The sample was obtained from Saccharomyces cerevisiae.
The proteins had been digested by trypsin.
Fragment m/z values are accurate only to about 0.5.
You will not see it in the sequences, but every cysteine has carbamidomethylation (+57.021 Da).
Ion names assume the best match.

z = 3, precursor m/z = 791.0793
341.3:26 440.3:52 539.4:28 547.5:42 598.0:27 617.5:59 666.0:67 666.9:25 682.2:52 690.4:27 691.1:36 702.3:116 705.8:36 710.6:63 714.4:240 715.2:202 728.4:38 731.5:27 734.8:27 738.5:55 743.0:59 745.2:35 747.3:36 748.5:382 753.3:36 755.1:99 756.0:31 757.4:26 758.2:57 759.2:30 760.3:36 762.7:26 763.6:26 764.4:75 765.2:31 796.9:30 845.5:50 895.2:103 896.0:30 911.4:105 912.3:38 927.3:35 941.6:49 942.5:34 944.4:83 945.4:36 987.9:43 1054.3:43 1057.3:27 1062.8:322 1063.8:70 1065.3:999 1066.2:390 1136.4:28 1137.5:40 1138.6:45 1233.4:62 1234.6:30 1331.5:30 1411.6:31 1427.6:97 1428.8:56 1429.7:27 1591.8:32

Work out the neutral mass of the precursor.
In daltons, 2370.216, from (m/z − 1.00728) × 3.

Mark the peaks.
911.4 -> y8, 1136.4 -> y10 +PK, 1233.4 -> y11 +P, 1427.6 -> y13 +PP, 714.4 -> y13++, 845.5 -> y15++ +VY, 895.2 -> y16++ +V, 987.9 -> y17++ +W, 1065.3 -> y19++ +PG, 682.2 -> b6, 944.4 -> b8 +VY, 1138.6 -> b10 +PP, 1062.8 -> b19++, 764.4 -> b7-NH3, 927.3 -> b8-NH3, 912.3 -> y8 isotope, 945.4 -> b8 isotope, 1428.8 -> y13 isotope

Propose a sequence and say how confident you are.
NKPGWVVYPPPPKPSYNSDTK (firm, 99%)

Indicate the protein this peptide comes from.
AMP deaminase (AMD1, P15274), residues 220 to 240.

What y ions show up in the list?
y8, y10, y11, y13, y15, y16, y17 and y19.

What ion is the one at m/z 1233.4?
Peak m/z 1233.4 -> y11: the last 11 residues (PPKPSYNSDTK), charge 1+.